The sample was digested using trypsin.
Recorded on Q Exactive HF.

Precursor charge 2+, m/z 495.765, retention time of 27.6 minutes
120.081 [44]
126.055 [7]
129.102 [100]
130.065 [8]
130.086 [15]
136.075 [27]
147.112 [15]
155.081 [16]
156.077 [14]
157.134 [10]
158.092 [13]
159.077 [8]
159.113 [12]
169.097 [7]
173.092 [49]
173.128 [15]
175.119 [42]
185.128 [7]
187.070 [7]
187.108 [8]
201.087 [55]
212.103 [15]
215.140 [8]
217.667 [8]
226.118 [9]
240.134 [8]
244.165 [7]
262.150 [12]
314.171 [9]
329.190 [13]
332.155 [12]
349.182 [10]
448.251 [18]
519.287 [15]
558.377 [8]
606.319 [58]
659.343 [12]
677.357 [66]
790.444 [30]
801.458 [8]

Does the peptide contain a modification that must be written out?
Negative.

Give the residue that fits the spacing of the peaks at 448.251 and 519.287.
The two peaks differ by 71.036; this matches alanine (A), residue mass 71.037.

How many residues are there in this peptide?
10 residues.

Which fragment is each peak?
y1 +R = 175.119; y2 +S = 262.150; y3 +S = 349.182; y4 +V = 448.251; y5 +A = 519.287; y6 +S = 606.319; y7 +A = 677.357; y8 +I = 790.444; b2 +AE = 201.087; b3 +I = 314.171; y1-NH3 = 158.092; y3-NH3 = 332.155; y7-H2O = 659.343; a2 = 173.092; int. IA-CO = 157.134; int. AS = 159.077; int. VS-CO = 159.113; int. VS-H2O = 169.097; int. IA = 185.128; int. VS = 187.108

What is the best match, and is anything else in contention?
AEIASAVSSR
Probability: 99%

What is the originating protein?
60S ribosomal eL32 domain-containing protein (An15g06740, A0AAJ6VSR2, Aspergillus niger), residues 143 to 152 (other genes whose proteins hold it: 6).

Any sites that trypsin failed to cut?
Missed cleavages: none.